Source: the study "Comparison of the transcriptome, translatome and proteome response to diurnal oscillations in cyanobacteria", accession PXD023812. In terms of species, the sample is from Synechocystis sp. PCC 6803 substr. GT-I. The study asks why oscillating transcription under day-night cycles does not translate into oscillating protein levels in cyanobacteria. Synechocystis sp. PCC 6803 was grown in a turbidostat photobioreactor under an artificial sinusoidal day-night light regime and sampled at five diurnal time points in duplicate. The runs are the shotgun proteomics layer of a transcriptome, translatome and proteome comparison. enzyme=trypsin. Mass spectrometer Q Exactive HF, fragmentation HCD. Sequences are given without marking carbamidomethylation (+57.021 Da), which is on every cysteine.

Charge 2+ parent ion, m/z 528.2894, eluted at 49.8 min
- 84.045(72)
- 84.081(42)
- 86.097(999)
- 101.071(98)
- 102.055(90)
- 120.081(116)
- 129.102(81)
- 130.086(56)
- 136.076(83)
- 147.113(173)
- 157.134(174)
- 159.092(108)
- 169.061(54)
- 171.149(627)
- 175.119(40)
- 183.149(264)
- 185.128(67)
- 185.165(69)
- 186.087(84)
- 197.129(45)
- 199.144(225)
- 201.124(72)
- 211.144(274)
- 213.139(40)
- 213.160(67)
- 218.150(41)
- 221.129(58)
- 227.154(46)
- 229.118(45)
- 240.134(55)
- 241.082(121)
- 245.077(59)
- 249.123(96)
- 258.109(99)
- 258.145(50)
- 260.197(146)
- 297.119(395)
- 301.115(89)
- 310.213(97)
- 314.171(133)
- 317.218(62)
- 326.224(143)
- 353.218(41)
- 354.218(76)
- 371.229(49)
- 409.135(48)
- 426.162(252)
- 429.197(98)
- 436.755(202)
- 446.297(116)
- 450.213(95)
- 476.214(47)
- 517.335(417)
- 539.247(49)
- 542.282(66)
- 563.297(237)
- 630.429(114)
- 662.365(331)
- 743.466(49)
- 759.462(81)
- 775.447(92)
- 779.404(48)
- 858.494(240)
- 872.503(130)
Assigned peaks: 84.045 -> a1+ | 84.081 -> Imm-K-NH3 | 86.097 -> Imm-L/I | 101.071 -> Imm-Q | 102.055 -> Imm-E | 129.102 -> y1-H2O+ | 130.086 -> y1-NH3+ | 147.113 -> y1+ | 169.061 -> b2+ | 240.134 -> internal ASV-H2O | 258.145 -> internal ASV | 260.197 -> y2+ | 297.119 -> b3+ | 314.171 -> internal EIA | 371.229 -> y7-H2O++ | 409.135 -> b4-NH3+ | 426.162 -> b4+ | 446.297 -> y4+ | 517.335 -> y5+ | 539.247 -> b5+ | 759.462 -> y7+
Proposed sequence: [-17.0265]-QGQEIASVLK, probability 99%
Theoretical neutral mass: 1054.5659 Da; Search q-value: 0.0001; Precursor neutral mass: 1054.564 Da
Probable second peptide in the scan: AIPLVLMSGR/2 at m/z 528.82, with 175.119 -> y1+ | 185.128 -> b2+ | 450.213 -> y4+ | 563.297 -> y5+ | 662.365 -> y6+ | 775.447 -> y7+ | 872.503 -> y8+